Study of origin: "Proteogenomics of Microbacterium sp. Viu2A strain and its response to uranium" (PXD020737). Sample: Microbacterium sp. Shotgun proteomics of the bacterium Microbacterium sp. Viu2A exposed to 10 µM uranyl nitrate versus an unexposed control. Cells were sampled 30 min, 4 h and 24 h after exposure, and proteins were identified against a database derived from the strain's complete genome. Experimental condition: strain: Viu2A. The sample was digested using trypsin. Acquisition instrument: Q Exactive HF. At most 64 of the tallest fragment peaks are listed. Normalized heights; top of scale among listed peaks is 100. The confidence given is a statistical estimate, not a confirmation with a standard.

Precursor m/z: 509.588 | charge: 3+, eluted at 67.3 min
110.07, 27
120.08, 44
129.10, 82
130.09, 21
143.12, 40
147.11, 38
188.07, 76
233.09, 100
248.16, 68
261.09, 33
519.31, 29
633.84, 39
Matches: {"MEFSERLDSLATK": "90%"}
Modifications: none
Explained intensity: 76%
Cleavages seen: 4 of 12
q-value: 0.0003
Measured neutral mass: 1525.742 Da
Residues the ladder does not order: M1-E2, F3-D8, S9-A11
Fragment assignments:
| m/z | ion |
|---|---|
| 233.09 | a(2)+ |
| 129.10 | y(1)-H2O+ |
| 248.16 | y(2)+ |
| 120.08 | F immonium |
| 633.84 | y(11)++ |
| 147.11 | y(1)+ |
| 261.09 | b(2)+ |
| 519.31 | y(5)+ |
| 130.09 | y(1)-NH3+ |